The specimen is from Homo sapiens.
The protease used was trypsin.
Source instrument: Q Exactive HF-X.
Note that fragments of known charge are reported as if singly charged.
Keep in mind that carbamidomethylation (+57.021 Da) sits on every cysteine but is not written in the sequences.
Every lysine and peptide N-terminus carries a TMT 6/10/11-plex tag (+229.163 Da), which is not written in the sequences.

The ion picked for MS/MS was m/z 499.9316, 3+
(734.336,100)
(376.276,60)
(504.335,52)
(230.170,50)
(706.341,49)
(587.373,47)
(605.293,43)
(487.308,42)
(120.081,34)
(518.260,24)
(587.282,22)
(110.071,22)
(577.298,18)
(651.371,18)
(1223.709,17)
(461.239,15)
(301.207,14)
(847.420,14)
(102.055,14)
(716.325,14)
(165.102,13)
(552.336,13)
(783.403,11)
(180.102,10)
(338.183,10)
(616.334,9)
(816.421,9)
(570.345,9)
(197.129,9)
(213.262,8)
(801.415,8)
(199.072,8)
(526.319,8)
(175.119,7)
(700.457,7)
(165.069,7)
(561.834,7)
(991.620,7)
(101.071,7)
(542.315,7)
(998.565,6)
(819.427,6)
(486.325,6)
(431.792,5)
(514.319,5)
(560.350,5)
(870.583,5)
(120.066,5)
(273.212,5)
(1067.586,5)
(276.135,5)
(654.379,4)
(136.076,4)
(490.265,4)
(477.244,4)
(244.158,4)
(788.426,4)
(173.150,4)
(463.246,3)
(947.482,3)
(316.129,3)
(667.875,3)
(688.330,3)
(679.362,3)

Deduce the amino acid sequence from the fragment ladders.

A precursor at m/z 499.9316 with charge 3+ means a neutral mass of 1496.773 Da.

y series from the C-terminal end, starting value H2O + H+ (19.018):
y1 376.276: +357.258 = K(+229.16)
y2 504.335: +128.059 = Q
y3 651.371: +147.036 = M(+15.99)
Remaining mass between the last y ion and MH+: 846.41 = a stretch that the mass alone does not identify

Here is the b series, read from the N-terminus and starting from a proton (1.007):
b1 301.207: +300.200 = A with the terminal +229.16
b2 461.239: +160.032 = C(+57.02)
b3 518.260: +57.021 = G
b4 605.293: +87.033 = S
b5 734.336: +129.043 = E
b6 847.420: +113.084 = L/I
What remains between the final b ion and the whole peptide (MH+, less water)? 632.35 = a stretch that the mass alone does not identify

The peptide that matches is ACGSEIM(+15.99)QK, with a calculated mass of 1496.773 Da. Telling L from I takes more than these masses.

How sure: confident, 99%
Peak annotations:
mz,ion
101.07,imm. Q
102.06,imm. E
230.17,tag ion
244.16,y2-NH3^2
273.21,a1
301.21,b1
376.28,y1
461.24,b2
486.33,y2-H2O
487.31,y2-NH3
490.27,a3
504.34,y2
518.26,b3
577.30,a4
587.28,b4-H2O
587.37,y3-CH4SO
605.29,b4
651.37,y3
700.46,y4-CH4SO
706.34,a5
716.33,b5-H2O
734.34,b5
819.43,a6
847.42,b6